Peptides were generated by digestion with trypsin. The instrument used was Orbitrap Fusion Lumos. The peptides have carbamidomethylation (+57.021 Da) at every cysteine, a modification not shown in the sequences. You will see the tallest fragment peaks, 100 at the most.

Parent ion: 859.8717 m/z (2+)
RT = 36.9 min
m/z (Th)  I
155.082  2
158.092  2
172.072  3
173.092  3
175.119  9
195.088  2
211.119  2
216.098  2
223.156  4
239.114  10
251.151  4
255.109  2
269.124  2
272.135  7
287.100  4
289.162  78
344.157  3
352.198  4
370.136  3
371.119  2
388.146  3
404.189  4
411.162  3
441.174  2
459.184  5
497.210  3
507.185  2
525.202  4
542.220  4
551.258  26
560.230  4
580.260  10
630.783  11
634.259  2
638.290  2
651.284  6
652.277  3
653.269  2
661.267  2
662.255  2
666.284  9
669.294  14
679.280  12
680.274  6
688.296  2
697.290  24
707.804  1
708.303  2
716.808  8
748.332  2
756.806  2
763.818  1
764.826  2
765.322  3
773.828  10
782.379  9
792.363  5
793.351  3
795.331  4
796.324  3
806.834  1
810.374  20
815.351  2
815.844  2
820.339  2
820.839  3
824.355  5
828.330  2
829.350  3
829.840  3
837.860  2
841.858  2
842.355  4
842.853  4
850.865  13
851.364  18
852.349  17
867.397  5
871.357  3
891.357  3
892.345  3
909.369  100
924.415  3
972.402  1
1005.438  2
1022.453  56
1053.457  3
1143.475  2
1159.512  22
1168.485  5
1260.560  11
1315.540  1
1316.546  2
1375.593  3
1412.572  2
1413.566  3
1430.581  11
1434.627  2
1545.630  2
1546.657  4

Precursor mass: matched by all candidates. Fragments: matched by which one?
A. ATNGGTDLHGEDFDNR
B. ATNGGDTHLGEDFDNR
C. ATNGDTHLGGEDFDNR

Choice C (ATNGDTHLGGEDFDNR).

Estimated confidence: 99%
Fragment annotation:
* 175.119 = y1+
* 289.162 = y2+
* 404.189 = y3+
* 551.258 = y4+
* 666.284 = y5+
* 795.331 = y6+
* 852.349 = y7+
* 909.369 = y8+
* 1022.453 = y9+
* 1159.512 = y10+
* 580.260 = y10++
* 1260.560 = y11+
* 630.783 = y11++
* 1375.593 = y12+
* 688.296 = y12++
* 716.808 = y13++
* 1546.657 = y14+
* 773.828 = y14++
* 824.355 = y15++
* 173.092 = b2+
* 344.157 = b4+
* 459.184 = b5+
* 560.230 = b6+
* 697.290 = b7+
* 810.374 = b8+
* 867.397 = b9+
* 924.415 = b10+
* 1053.457 = b11+
* 1168.485 = b12+
* 1430.581 = b14+
* 158.092 = y1-NH3+
* 272.135 = y2-NH3+
* 891.357 = y8-H2O+
* 892.345 = y8-NH3+
* 707.804 = y13-H2O++
* 764.826 = y14-H2O++
* 765.322 = y14-NH3++
* 815.351 = y15-H2O++
* 815.844 = y15-NH3++
* 155.082 = b2-H2O+
* 269.124 = b3-H2O+
* 441.174 = b5-H2O+
* 542.220 = b6-H2O+
* 679.280 = b7-H2O+
* 792.363 = b8-H2O+
* 793.351 = b8-NH3+
* 1412.572 = b14-H2O+
* 1413.566 = b14-NH3+
* 763.818 = b15-H2O++
* 669.294 = a7+
* 782.379 = a8+
* 850.865 = p-H2O++
* 851.364 = p-NH3++
* 172.072 = int NG
* 211.119 = int TH-CO
* 216.098 = int TN
* 223.156 = int HL-CO
* 239.114 = int TH
* 251.151 = int HL
* 287.100 = int NGD
* 352.198 = int THL
* 388.146 = int TNGD
* 411.162 = int GDTH
* 708.303 = y13-H2O++ isotope